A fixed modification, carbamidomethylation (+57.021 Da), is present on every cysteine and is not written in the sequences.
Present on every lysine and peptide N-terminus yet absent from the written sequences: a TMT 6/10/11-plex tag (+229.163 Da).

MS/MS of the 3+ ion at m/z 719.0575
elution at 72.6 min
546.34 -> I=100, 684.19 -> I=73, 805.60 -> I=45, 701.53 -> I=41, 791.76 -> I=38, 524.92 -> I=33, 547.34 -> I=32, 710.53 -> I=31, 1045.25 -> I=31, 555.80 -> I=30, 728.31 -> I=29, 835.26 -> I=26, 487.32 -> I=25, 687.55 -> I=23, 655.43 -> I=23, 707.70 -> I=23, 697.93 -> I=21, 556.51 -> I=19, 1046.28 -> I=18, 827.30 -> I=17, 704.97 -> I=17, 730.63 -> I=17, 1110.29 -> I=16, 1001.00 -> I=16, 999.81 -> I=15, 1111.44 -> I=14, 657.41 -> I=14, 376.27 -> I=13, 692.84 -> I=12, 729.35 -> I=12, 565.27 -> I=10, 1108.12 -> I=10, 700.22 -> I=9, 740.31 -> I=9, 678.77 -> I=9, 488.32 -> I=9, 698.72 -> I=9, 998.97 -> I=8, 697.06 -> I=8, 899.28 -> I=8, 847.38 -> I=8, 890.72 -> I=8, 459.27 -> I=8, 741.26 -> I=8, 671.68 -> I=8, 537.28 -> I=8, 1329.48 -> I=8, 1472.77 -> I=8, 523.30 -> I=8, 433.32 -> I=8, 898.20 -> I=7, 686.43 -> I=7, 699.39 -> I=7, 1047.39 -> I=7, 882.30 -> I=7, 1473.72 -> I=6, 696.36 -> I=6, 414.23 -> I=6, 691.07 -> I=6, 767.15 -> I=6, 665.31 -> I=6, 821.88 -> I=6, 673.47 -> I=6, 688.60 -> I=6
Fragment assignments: 376.27: y1, 433.32: y2, 459.27: a3, 487.32: b3, 488.32: b3 iso1, 523.30: b9^2, 546.34: y3, 547.34: y3 iso1, 555.80: y9^2, 657.41: b5, 699.39: b13-18^2, 728.31: b6, 729.35: b6 iso1, 740.31: y5, 805.60: b15^2, 827.30: y6, 835.26: y15^2, 898.20: b8, 1045.25: b9, 1046.28: b9 iso1, 1110.29: y9, 1111.44: y9 iso1, 1472.77: b14, 1473.72: b14 iso1
Peptide call: SGLP[Oxidation]GAP[Oxidation]GFP[Oxidation]GISGHP[Oxidation]GK
Estimated confidence: 70%
Observed mass: 2154.151 Da

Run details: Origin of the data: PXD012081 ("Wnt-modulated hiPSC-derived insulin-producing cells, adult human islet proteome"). Sample from Homo sapiens. The sample: run type: fraction series; material: hiPSC-derived pancreatic endocrine cells and adult pancreatic islets (mixed in TMT pool); extract: basic pH reversed-phase peptide fraction. Digestion of the proteins employed trypsin. Which instrument and fragmentation? Orbitrap Fusion and CID. MS2 resolution: low (0.5 m/z tolerance).